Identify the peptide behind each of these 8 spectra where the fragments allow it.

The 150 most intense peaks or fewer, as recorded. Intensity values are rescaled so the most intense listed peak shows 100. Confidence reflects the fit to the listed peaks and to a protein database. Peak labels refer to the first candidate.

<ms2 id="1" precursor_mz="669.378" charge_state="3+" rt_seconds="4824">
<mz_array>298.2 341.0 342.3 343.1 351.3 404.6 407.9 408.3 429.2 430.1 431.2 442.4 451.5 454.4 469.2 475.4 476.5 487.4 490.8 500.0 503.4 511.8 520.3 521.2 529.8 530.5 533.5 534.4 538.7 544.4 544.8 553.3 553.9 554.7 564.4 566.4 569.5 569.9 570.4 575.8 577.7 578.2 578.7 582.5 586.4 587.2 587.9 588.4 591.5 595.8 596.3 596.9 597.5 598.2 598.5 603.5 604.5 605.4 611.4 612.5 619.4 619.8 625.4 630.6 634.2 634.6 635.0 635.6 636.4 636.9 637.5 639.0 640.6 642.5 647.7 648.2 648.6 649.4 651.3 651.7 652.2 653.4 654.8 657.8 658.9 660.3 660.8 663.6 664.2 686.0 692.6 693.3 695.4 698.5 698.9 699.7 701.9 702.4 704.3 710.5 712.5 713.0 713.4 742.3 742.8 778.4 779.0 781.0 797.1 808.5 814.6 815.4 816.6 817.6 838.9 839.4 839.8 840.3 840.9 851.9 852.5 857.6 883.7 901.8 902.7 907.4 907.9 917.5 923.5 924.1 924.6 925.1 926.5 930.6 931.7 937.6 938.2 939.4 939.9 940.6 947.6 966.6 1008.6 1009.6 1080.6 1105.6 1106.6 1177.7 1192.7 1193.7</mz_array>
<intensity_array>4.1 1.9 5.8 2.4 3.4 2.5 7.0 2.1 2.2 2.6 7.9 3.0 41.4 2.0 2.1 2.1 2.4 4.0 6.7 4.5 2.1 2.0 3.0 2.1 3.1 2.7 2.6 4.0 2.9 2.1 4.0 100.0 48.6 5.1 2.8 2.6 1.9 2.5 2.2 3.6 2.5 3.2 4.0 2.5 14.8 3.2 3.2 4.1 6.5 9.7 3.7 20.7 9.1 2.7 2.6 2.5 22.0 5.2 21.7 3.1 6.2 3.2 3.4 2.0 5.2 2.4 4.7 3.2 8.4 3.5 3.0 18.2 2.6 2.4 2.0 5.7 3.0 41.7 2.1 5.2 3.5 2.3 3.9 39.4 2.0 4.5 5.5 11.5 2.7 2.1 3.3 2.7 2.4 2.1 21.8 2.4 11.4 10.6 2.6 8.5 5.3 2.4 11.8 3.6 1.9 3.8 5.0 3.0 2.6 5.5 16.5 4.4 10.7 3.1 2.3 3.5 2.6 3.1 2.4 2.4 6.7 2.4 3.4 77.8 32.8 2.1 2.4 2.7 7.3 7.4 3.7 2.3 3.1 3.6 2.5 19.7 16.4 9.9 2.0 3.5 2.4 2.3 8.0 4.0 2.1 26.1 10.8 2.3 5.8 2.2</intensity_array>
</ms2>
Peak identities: 1008.6: y9+; 1105.6: y10+; 553.3: y10++; 1192.7: y11+; 596.9: y11++; 701.9: y13++; 503.4: b2+; 604.5: b3+; 814.6: b5+; 901.8: b6+; 451.5: b6++; 937.6: b15++; 663.6: precursor-H2O+++; 605.4: b3+ iso1; 815.4: b5+ iso1; 902.7: b6+ iso1; 1009.6: y9+ iso1; 1106.6: y10+ iso1; 1193.7: y11+ iso1
Interpretation: [+304.2071]-VVTPLSPPTNLHLEAN (prob. 0.85)

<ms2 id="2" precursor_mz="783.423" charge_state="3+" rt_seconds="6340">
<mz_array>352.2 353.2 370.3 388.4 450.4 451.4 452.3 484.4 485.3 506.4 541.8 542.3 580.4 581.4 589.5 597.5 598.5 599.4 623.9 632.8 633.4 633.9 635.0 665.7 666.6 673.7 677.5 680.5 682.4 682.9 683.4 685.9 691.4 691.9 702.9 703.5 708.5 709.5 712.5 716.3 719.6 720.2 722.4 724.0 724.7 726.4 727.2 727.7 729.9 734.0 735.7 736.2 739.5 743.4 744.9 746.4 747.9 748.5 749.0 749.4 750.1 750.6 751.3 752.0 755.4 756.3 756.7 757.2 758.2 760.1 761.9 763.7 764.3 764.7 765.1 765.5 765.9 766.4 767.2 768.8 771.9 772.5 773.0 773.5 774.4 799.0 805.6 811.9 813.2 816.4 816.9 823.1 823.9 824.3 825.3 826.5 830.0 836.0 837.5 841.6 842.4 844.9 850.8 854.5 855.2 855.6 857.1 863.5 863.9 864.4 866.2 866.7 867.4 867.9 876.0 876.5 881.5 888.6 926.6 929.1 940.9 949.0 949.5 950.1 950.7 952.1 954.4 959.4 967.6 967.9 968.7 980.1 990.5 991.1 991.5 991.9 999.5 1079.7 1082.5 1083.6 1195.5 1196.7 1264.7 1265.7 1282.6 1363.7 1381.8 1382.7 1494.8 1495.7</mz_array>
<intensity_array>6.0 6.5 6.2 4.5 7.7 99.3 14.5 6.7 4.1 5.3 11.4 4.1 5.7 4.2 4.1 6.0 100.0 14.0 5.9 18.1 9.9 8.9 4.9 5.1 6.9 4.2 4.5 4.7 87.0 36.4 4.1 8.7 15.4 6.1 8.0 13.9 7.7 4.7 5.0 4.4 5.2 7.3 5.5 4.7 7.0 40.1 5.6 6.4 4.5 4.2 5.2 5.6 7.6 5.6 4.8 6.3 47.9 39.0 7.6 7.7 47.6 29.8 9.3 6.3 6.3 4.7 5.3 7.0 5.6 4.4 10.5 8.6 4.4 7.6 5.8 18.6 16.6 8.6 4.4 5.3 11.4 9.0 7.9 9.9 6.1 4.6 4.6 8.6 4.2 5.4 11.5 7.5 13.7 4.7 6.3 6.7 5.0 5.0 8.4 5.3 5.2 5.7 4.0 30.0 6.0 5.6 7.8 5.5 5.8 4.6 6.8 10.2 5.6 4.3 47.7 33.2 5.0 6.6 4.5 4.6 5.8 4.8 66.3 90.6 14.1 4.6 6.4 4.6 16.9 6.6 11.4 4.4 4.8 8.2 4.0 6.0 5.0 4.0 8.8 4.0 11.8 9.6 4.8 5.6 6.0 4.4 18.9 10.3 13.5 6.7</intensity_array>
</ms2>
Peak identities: 451.4: y1+; 726.4: y3+; 854.5: y4+; 967.6: y5+; 954.4: b5+; 1082.5: b7+; 541.8: b7++; 1195.5: b8+; 1282.6: b9+; 1381.8: b10+; 691.4: b10++; 1494.8: b11+; 747.9: b11++; 811.9: b12++; 876.0: b13++; 949.5: b14++; 580.4: y2-H2O+; 837.5: y4-NH3+; 632.8: b9-H2O++; 682.4: b10-H2O++; 598.5: y2+ or b8++; 452.3: y1+ iso1; 1083.6: b7+ iso1; 1196.7: b8+ iso1; 1382.7: b10+ iso1; 1495.7: b11+ iso1
Interpretation: [+304.2071]-EFN[+0.9840]EEGALSVLQQFK[+304.2071] (prob. 0.90)

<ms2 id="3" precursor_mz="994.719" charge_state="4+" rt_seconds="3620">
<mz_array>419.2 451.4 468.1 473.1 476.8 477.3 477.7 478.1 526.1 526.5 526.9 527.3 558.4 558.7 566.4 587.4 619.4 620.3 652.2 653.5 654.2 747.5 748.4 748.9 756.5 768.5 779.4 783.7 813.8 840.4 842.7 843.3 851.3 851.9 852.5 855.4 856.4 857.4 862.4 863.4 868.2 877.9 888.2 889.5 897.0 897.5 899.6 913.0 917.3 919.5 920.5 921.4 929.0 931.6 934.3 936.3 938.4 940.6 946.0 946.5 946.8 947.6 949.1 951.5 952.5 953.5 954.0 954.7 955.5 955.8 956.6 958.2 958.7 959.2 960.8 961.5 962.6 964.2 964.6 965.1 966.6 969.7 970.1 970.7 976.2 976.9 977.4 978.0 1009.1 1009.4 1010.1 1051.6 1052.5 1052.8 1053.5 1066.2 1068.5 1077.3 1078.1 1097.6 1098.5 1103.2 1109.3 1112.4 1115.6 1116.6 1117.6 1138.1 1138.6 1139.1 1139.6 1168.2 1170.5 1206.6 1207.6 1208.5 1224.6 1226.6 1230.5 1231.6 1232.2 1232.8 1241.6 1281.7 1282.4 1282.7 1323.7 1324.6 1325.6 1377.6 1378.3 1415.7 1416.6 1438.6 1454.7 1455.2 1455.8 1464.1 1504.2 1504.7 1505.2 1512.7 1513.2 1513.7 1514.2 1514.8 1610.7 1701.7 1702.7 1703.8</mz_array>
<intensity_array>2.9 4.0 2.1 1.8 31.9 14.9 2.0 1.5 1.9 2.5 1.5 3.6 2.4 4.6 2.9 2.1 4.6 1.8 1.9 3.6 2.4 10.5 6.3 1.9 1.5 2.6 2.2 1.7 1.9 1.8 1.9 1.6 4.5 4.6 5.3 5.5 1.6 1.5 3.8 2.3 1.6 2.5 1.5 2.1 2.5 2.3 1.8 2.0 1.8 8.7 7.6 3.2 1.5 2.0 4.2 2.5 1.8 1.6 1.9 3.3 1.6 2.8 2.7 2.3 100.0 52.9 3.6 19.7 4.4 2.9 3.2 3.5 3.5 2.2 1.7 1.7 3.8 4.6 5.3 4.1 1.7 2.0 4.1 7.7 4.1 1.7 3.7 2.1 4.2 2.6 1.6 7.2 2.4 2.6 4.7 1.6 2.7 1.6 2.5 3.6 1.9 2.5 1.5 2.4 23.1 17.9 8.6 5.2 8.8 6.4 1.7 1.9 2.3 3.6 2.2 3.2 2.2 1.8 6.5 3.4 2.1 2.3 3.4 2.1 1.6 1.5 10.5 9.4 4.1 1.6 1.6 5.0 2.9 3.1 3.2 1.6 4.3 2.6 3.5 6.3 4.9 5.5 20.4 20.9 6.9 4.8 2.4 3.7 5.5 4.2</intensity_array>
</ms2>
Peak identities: 451.4: y1+; 566.4: y2+; 653.5: y3+; 768.5: y4+; 952.5: y6+; 476.8: y6++; 1051.6: y7+; 1138.1: y20++; 419.2: b1+; 619.4: b3+; 747.5: b4+; 862.4: b5+; 919.5: b6+; 1115.6: b8+; 1230.5: b9+; 1415.7: b11+; 1701.7: b14+; 1513.2: b28++; 1097.6: b8-H2O+; 620.3: b3+ iso1; 748.4: b4+ iso1; 863.4: b5+ iso1; 953.5: y6+ iso1; 1052.5: y7+ iso1; 1098.5: b8-H2O+ iso1; 1116.6: b8+ iso1; 1416.6: b11+ iso1
Interpretation: [+304.2071]-NAEQN[+0.9840]GPVDGQGDNPGPQAAEQGTDTAVPSDSDK[+304.2071] (prob. 0.95)

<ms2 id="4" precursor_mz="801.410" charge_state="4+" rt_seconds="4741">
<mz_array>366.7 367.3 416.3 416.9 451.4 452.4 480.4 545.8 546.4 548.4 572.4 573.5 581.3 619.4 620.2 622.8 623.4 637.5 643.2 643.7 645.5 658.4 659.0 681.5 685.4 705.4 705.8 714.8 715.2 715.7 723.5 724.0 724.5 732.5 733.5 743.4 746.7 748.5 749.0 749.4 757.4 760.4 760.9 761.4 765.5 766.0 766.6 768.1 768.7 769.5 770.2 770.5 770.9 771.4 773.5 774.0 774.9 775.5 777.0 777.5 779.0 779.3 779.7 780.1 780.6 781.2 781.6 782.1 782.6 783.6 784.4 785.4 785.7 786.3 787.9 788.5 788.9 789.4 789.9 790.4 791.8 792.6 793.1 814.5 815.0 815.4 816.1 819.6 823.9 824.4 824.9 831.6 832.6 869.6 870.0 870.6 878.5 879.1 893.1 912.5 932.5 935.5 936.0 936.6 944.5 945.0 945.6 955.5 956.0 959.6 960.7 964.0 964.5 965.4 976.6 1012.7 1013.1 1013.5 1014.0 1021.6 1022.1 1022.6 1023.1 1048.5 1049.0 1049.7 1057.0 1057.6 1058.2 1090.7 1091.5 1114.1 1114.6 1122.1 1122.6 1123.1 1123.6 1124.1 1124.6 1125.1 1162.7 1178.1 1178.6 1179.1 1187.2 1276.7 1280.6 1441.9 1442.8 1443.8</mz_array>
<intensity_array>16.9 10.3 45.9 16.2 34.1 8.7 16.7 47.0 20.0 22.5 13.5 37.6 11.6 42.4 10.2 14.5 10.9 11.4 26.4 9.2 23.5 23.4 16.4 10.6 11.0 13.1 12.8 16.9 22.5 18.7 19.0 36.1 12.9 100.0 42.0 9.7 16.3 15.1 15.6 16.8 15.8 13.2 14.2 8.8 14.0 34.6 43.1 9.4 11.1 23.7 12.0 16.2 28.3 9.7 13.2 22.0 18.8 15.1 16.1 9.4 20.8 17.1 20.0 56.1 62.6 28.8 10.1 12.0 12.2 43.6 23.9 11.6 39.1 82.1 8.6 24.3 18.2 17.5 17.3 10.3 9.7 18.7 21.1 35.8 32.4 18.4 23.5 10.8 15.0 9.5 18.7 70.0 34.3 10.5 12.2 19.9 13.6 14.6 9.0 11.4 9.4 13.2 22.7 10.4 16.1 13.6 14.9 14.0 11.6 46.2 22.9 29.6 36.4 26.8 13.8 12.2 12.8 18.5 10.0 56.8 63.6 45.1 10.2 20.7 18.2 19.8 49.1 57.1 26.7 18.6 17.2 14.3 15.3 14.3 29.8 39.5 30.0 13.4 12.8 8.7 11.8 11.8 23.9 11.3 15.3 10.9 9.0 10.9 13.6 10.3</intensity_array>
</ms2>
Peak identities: 451.4: y1+; 645.5: y3+; 760.4: y4+; 814.5: y12++; 878.5: y13++; 964.5: y15++; 1021.6: y16++; 1057.0: y17++; 1122.6: y18++; 548.4: b2+; 619.4: b3+; 732.5: b4+; 831.6: b5+; 959.6: b6+; 1090.7: b7+; 1276.7: b9+; 788.5: b12++; 823.9: b13++; 944.5: b15++; 452.4: y1+ iso1; 620.2: b3+ iso1; 733.5: b4+ iso1; 832.6: b5+ iso1; 960.7: b6+ iso1
Interpretation: [+304.2071]-ENALVQMADGNQAQLAM[+15.9949]SHLN[+0.9840]GHK[+304.2071] (prob. 0.95)

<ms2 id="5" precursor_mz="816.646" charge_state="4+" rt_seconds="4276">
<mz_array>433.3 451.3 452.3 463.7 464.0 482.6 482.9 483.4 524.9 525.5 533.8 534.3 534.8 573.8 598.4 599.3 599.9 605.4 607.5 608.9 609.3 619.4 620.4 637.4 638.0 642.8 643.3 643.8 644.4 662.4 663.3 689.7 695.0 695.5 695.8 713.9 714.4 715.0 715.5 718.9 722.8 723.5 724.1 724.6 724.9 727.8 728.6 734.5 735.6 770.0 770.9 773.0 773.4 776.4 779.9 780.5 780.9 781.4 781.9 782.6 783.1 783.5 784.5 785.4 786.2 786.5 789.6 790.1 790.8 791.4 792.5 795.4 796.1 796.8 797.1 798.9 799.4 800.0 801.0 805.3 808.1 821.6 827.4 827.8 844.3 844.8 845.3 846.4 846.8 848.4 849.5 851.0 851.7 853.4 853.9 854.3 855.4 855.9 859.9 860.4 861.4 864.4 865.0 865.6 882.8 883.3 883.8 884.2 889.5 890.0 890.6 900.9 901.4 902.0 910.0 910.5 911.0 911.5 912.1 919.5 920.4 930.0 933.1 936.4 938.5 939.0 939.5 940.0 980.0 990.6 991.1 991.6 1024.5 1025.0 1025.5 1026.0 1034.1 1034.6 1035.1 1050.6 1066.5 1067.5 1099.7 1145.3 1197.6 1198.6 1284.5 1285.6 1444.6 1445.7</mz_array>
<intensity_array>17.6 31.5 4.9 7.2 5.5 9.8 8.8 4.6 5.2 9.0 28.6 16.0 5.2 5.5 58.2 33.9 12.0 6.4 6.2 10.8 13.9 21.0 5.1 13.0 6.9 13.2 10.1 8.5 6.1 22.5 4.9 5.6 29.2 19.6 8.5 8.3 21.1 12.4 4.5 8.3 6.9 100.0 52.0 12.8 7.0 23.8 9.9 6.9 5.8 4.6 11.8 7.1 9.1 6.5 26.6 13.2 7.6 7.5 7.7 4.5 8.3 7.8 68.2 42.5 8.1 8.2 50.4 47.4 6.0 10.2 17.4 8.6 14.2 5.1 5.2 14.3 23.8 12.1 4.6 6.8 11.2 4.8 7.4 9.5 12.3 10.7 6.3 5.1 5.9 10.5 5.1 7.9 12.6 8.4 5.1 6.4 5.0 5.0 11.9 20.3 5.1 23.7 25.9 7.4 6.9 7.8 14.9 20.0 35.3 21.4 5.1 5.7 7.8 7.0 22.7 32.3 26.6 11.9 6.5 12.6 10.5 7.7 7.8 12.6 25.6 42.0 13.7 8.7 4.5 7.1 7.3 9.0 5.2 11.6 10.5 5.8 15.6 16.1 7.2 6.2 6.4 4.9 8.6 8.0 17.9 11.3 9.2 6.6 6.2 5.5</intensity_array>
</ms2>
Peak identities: 451.3: y1+; 598.4: y2+; 784.5: y4+; 859.9: y10++; 433.3: b1+; 619.4: b3+; 734.5: b4+; 791.4: b5+; 919.5: b6+; 1050.6: b7+; 1197.6: b8+; 1284.5: b9+; 1444.6: b10+; 853.4: b12++; 773.4: b11++ or b5-H2O+; 910.0: b13++ or y11++; 452.3: y1+ iso1; 620.4: b3+ iso1; 785.4: y4+ iso1; 1198.6: b8+ iso1; 1285.6: b9+ iso1; 1445.7: b10+ iso1
Interpretation: [+304.2071]-QGEN[+0.9840]GQMM[+15.9949]SC[+57.0215]TC[+57.0215]LGNGK[+304.2071]GEFK[+304.2071] picked at isotope +1 (prob. 0.55) / [+304.2071]-QGENGQMM[+15.9949]SC[+57.0215]TC[+57.0215]LGN[+0.9840]GK[+304.2071]GEFK[+304.2071] picked at isotope +1 (prob. 0.30)

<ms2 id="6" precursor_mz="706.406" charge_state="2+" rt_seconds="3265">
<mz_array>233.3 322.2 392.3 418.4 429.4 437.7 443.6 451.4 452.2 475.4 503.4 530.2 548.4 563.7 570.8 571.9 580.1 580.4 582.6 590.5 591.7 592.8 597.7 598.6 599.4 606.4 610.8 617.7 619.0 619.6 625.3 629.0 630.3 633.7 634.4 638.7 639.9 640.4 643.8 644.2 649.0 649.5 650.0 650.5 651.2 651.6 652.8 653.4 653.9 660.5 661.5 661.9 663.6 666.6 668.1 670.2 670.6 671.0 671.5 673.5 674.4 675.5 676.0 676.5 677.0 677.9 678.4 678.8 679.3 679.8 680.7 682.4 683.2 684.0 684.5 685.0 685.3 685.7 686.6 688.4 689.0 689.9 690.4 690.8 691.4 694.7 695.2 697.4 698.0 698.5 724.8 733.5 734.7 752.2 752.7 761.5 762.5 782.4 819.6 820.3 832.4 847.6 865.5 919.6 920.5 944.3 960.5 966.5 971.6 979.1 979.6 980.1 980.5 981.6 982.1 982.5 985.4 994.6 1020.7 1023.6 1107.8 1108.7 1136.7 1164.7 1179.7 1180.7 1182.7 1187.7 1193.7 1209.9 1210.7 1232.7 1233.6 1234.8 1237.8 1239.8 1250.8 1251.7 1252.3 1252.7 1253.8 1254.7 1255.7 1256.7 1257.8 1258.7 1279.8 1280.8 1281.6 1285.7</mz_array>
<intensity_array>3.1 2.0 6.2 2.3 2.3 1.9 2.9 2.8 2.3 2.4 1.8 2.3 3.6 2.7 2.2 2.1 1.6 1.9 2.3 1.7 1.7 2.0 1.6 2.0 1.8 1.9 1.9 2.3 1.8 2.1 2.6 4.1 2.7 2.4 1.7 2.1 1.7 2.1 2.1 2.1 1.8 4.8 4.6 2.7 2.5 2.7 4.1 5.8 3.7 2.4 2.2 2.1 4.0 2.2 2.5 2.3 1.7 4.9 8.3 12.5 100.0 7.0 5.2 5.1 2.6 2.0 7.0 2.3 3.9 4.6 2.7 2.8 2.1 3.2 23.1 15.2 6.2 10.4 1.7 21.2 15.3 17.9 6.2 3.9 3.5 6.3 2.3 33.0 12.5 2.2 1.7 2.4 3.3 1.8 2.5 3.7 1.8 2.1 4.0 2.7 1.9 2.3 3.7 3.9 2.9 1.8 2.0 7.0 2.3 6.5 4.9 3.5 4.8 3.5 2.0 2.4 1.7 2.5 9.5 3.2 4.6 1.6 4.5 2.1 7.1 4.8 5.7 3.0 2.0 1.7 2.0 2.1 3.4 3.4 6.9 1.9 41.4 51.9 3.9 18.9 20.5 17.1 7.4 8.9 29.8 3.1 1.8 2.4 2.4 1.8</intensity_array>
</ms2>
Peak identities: 660.5: y6+; 761.5: y7+; 919.6: y9+; 1020.7: y10+; 392.3: b1+; 865.5: b6+; 966.5: b7+; 1023.6: b8+; 1136.7: b9+; 1237.8: b10+; 475.4: b2-H2O+; 847.6: b6-H2O+; 697.4: precursor-H2O++; 762.5: y7+ iso1; 920.5: y9+ iso1
Interpretation: [+304.2071]-STSATLTGLTR (prob. 0.90)

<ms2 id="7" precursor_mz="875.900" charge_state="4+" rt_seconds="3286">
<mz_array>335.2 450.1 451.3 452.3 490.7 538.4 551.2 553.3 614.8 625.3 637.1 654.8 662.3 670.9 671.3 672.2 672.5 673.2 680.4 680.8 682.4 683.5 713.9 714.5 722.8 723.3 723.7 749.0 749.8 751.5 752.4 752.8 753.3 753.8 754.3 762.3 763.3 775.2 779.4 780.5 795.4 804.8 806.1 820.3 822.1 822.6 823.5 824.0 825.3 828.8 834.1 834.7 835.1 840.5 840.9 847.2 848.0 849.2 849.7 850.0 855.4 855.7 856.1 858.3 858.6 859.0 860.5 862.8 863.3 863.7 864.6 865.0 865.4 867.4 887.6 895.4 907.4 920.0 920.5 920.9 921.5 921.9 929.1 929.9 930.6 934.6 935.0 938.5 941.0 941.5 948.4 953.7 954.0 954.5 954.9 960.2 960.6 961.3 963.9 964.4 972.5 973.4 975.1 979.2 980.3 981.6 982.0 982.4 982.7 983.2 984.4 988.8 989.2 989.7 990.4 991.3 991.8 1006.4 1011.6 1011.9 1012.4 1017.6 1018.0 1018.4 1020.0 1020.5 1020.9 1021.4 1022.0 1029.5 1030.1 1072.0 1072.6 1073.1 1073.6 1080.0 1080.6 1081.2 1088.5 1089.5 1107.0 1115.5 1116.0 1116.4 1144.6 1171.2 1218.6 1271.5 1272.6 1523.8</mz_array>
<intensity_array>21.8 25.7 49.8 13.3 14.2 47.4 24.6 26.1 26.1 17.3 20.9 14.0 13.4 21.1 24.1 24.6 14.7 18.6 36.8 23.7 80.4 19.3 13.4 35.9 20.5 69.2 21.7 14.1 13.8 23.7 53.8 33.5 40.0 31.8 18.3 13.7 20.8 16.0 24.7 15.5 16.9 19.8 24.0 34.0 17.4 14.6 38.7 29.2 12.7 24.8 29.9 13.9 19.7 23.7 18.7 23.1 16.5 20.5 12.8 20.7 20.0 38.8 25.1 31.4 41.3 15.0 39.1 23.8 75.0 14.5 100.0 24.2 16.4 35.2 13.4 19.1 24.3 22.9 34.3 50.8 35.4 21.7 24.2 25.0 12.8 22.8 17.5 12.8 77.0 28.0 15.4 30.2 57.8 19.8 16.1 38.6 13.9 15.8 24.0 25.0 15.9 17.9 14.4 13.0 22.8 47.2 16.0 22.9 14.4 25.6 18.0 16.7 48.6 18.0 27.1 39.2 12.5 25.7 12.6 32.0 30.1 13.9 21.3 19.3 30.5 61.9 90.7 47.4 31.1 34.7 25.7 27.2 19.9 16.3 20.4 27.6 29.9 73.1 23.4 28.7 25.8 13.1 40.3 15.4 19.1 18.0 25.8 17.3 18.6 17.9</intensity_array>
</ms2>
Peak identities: 451.3: y1+; 538.4: y2+; 625.3: y3+; 682.4: y4+; 1072.0: y16++; 1116.0: y17++; 820.3: b5+; 980.3: b6+; 1271.5: b8+; 855.7: b12++; 929.1: b13++; 972.5: b14++; 1020.0: b15-H2O++; 452.3: y1+ iso1; 683.5: y4+ iso1
Interpretation: [+304.2071]-N[+0.9840]GQTNC[+57.0215]YQSYSTM[+15.9949]SITDC[+57.0215]RETGSSK[+304.2071] (prob. 0.70) / [+304.2071]-NGQTN[+0.9840]C[+57.0215]YQSYSTM[+15.9949]SITDC[+57.0215]RETGSSK[+304.2071] (prob. 0.15)
Localization is not certain.

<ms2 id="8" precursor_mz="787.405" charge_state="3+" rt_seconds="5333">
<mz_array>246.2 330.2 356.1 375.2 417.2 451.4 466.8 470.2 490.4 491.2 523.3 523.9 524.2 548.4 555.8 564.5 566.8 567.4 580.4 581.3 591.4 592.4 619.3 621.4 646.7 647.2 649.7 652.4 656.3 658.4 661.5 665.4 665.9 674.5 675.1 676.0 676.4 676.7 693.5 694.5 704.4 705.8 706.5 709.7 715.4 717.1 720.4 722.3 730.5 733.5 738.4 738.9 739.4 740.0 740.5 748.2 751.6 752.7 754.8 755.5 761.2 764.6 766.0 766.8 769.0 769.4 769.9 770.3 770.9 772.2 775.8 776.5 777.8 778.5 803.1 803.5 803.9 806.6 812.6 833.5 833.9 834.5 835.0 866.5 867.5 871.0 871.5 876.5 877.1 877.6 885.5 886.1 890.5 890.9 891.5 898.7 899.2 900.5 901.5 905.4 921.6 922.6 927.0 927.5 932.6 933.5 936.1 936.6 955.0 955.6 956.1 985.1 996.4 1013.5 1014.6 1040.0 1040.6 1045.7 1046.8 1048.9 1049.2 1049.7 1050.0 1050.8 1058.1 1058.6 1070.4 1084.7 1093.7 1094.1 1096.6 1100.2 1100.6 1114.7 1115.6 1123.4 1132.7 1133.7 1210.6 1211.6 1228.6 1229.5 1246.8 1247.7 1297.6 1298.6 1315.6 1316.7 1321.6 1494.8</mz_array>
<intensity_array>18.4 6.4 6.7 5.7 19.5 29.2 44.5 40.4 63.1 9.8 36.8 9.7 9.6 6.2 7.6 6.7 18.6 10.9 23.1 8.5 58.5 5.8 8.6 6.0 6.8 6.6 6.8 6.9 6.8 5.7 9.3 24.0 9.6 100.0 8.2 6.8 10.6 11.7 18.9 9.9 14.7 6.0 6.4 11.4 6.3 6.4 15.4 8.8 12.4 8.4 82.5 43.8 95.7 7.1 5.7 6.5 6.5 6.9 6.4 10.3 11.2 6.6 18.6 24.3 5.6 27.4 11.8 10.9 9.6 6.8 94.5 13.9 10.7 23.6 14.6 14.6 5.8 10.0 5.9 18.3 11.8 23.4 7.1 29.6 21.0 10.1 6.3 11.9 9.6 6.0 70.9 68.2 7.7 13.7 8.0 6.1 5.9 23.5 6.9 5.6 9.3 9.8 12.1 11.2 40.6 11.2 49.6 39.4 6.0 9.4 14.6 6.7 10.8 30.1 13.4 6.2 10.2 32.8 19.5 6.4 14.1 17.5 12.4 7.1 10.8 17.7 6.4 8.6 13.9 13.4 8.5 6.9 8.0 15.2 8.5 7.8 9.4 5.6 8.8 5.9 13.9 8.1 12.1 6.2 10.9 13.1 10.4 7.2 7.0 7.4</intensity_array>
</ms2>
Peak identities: 246.2: y2+; 375.2: y3+; 490.4: y4+; 738.4: y6+; 866.5: y7+; 1013.5: y8+; 1228.6: y10+; 1315.6: y11+; 658.4: y11++; 764.6: y13++; 833.5: b5+; 932.6: b6+; 466.8: b6++; 1045.7: b7+; 523.3: b7++; 1132.7: b8+; 1246.8: b9+; 674.5: b10++; 1494.8: b11+; 936.1: b14++; 1058.1: b16++; 1093.7: b17++; 720.4: y6-H2O+; 1298.6: y11-NH3+; 738.9: b11-H2O++; 927.0: b14-H2O++; 1049.2: b16-H2O++; 591.4: y5+ or b3+; 876.5: b13-H2O++ or y15-H2O++; 885.5: y15++ or b13++; 1114.7: y9+ or b8-H2O+; 491.2: y4+ iso1; 867.5: y7+ iso1; 933.5: b6+ iso1; 1014.6: y8+ iso1; 1046.8: b7+ iso1; 1133.7: b8+ iso1; 1229.5: y10+ iso1; 1247.7: b9+ iso1; 1316.7: y11+ iso1
Interpretation: [+304.2071]-ATNIEVLSNTFQFTN[+0.9840]EAR (prob. 0.90)

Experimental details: Organism of origin: Homo sapiens. Sample details: material: cultured cells; extract: OOPS interface (RNA-bound proteins); mixed conditions: mesothelioma patient-derived cell lines 7T, 8T, 13T and healthy primary control cells. Peptides were generated by digestion with trypsin. For these measurements the instrument was Orbitrap Fusion Lumos and fragmentation was done by CID. Fragment m/z values are accurate only to about 0.5.